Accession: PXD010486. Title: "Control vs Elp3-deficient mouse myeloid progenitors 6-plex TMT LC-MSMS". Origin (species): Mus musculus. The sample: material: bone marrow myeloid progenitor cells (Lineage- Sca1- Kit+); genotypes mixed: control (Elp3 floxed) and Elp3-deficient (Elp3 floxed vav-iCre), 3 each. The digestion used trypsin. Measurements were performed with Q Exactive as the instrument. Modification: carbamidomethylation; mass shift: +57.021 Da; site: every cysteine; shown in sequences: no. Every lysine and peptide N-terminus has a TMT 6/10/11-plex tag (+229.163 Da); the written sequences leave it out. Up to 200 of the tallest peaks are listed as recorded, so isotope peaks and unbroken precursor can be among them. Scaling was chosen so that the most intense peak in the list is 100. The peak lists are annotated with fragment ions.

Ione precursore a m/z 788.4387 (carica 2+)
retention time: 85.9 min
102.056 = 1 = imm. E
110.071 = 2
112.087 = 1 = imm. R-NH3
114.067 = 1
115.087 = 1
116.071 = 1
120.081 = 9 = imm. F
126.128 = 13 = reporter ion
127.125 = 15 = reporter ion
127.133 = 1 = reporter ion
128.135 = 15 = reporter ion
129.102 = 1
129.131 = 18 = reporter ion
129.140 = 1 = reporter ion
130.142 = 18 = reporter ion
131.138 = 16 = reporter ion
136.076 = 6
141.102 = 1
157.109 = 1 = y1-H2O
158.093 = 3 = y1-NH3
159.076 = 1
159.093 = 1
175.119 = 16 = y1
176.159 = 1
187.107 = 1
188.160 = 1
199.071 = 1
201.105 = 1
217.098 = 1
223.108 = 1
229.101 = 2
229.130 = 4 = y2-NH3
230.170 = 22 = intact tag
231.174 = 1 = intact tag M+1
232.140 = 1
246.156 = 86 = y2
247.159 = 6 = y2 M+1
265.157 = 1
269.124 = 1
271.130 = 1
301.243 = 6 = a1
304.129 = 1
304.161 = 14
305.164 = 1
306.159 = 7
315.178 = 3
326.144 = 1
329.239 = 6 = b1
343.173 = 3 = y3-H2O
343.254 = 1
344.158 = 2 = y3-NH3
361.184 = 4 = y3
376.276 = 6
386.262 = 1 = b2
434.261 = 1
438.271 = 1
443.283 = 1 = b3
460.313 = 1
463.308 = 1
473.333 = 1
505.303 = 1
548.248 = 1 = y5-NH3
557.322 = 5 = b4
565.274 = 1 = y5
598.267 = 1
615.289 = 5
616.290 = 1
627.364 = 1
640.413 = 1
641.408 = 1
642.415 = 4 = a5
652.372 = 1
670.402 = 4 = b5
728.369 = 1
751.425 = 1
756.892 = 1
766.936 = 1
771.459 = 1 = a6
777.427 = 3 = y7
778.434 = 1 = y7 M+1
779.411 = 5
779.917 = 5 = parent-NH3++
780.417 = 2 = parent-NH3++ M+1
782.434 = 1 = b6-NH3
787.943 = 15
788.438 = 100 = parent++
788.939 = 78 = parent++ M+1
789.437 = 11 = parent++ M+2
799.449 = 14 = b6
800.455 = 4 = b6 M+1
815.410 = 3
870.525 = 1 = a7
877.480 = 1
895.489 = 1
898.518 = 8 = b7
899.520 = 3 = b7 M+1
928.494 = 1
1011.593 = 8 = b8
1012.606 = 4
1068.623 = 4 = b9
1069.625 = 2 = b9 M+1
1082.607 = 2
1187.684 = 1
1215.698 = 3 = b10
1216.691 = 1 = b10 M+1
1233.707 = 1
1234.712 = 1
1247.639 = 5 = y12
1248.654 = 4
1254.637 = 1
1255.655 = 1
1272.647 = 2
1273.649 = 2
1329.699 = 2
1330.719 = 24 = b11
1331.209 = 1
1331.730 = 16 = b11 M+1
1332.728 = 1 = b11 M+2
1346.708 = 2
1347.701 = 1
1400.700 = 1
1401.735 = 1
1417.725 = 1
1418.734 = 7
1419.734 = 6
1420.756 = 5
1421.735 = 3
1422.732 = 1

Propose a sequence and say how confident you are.
VGGNIEVLGFN[+0.9840]AR
Posterior probability: 99%
Next best: none found

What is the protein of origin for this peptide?
Chromodomain-helicase-DNA-binding protein 5 (Chd5, A2A8L1), residues 1417 to 1429; number of other genes with the same peptide: 1.

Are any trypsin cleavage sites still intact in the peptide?
The peptide contains none.

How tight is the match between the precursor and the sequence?
theoretical_mz=788.4382; error=+0.6 ppm.

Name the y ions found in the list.
y1, y2, y3, y5, y7 and y12.